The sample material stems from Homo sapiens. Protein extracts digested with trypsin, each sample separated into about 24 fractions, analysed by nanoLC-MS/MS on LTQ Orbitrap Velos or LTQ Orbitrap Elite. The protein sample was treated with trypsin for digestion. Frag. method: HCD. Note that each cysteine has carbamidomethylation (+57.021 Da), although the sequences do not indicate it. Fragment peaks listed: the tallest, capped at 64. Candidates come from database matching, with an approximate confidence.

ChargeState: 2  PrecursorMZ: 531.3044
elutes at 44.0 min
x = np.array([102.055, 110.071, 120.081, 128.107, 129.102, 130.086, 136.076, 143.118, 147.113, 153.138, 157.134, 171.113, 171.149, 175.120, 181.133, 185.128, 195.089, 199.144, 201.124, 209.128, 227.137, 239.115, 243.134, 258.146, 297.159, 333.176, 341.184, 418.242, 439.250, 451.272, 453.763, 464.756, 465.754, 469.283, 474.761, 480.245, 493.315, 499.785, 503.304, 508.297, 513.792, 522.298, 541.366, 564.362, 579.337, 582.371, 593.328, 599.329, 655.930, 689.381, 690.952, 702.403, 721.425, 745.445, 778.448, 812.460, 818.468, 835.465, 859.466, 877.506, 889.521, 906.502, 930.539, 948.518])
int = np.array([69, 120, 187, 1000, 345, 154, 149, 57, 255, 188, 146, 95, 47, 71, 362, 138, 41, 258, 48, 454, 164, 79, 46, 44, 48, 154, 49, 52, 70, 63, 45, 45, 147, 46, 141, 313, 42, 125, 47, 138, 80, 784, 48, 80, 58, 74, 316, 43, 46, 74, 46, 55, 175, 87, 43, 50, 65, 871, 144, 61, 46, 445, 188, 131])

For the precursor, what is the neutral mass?
That works out to 1060.594 Da: (m/z − 1.00728) × 2.

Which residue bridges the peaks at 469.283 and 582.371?
Delta = 113.088; match: leucine or isoleucine (L/I) (residue mass 113.084).

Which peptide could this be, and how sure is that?
[Acetyl]-IANKLFGEK
Confidence in the match: 0.99

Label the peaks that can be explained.
mz,ion
102.055,E immonium
120.081,F immonium
128.107,a1
129.102,y1-H2O
130.086,y1-NH3
147.113,y1
199.144,a2
209.128,b2-H2O
227.137,b2
258.146,y2-H2O
333.176,y3
341.184,b3
418.242,y7(2+)
451.272,b4-H2O
453.763,y8(2+)
469.283,b4
480.245,y4
522.298,prec-H2O(2+)
582.371,b5
593.328,y5
721.425,y6
835.465,y7
906.502,y8

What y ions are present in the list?
y1, y3, y4, y5, y6, y7 and y8.